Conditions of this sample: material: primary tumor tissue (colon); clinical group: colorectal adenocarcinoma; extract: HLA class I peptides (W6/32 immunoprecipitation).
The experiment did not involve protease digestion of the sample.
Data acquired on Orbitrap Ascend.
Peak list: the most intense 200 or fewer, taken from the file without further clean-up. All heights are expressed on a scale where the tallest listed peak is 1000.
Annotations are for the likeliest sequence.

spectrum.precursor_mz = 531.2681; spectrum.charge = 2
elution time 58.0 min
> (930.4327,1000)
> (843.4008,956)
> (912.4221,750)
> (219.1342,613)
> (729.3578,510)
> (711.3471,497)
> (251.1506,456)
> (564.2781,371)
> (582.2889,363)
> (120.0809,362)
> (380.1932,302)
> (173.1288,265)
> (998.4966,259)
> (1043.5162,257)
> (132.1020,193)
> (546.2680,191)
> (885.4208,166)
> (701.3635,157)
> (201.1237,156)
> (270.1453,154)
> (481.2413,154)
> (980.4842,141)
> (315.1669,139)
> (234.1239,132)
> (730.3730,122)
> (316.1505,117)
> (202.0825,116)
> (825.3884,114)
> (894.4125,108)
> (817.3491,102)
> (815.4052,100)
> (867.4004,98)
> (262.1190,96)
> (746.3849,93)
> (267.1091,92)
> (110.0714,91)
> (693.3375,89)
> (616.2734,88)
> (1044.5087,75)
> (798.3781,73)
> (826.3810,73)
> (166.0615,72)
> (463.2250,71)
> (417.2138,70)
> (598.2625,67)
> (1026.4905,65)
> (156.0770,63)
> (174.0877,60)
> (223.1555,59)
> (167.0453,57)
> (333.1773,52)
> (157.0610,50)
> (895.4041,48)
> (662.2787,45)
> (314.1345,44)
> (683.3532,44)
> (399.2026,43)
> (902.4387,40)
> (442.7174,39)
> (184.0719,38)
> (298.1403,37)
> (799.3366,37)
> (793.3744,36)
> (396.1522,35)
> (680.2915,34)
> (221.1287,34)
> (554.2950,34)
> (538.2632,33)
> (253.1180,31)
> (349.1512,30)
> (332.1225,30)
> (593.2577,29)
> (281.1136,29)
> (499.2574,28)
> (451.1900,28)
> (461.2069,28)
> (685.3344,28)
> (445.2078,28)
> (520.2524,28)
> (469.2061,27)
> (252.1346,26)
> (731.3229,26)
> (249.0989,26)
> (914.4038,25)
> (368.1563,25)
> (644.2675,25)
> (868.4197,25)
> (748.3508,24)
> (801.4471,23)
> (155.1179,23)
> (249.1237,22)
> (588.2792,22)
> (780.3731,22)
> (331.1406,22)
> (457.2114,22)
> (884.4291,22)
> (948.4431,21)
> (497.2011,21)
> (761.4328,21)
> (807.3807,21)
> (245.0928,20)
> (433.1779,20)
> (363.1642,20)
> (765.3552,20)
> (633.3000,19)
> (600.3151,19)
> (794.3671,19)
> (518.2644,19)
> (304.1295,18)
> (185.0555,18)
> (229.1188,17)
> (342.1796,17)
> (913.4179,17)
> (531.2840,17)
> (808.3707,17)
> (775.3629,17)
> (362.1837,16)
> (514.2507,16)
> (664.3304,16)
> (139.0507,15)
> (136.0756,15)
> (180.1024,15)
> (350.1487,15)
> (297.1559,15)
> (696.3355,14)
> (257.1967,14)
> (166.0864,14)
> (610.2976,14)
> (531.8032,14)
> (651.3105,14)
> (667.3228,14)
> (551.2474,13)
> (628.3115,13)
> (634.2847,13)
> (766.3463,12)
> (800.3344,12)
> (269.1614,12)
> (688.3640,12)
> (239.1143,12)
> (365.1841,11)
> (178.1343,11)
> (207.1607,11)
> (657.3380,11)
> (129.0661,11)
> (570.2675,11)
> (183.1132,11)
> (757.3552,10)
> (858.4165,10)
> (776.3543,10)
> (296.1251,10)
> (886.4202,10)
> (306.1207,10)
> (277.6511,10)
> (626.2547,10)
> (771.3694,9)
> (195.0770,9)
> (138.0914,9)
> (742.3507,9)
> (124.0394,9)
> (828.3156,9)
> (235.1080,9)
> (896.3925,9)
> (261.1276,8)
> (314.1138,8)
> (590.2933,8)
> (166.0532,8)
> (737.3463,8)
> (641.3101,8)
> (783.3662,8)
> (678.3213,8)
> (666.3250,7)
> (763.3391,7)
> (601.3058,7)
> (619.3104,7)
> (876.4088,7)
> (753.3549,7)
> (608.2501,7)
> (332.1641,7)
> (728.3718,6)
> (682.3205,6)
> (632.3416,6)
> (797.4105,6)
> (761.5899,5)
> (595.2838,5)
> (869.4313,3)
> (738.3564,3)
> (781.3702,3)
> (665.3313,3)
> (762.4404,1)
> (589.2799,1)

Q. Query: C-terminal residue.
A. L/I, leucine or isoleucine.

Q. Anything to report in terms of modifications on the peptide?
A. The answer is no.

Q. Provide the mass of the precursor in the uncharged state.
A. 1060.522 Da, calculated as (m/z − 1.00728) × 2.

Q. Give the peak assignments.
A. y1 +I (132.1020), y2 +S (219.1342), y3 +N (333.1773), y8 (948.4431), b2 +IH (251.1506), b3 +E (380.1932), b4 +T (481.2413), b5 +T (582.2889), b6 +F (729.3578), b6^2 (365.1841), b7 +N (843.4008), b8 +S (930.4327), y2-H2O (201.1237), y3-H2O (315.1669), y3-NH3 (316.1505), y6-H2O (664.3304), y7-H2O (793.3744), b3-H2O (362.1837), b5-H2O (564.2781), b6-H2O (711.3471), b7-H2O (825.3884), b7-NH3 (826.3810), b8-H2O (912.4221), b8-NH3^2 (457.2114), a2 (223.1555), a5 (554.2950), a6 (701.3635), a7 (815.4052), a8 (902.4387), internal NS-CO (174.0877), internal NS-H2O (184.0719), internal NS (202.0825), internal TF-CO (221.1287), internal FN-CO (234.1239), internal HE-CO (239.1143), internal HE-H2O (249.0989), internal TF (249.1237), internal FN (262.1190), internal HE (267.1091), internal FNS-H2O (331.1406), internal FNS (349.1512), internal HET-H2O (350.1487), internal TFN (363.1642), internal HET (368.1563), internal HETT (469.2061), H immonium (110.0714), F immonium (120.0809), y6-H2O iso1 (665.3313), b8-H2O iso1 (913.4179)

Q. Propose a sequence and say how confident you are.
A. IHETTFNSI
Confidence: high, 99%

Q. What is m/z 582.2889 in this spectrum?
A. The signal at m/z 582.2889 is annotated b5: the first 5 residues (IHETT), charge 1+.

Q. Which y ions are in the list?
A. y1, y2, y3 and y8.

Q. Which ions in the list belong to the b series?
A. b2, b3, b4, b5, b6, b7 and b8.

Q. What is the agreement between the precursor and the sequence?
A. The expected m/z is 531.2667, making the error +2.6 ppm.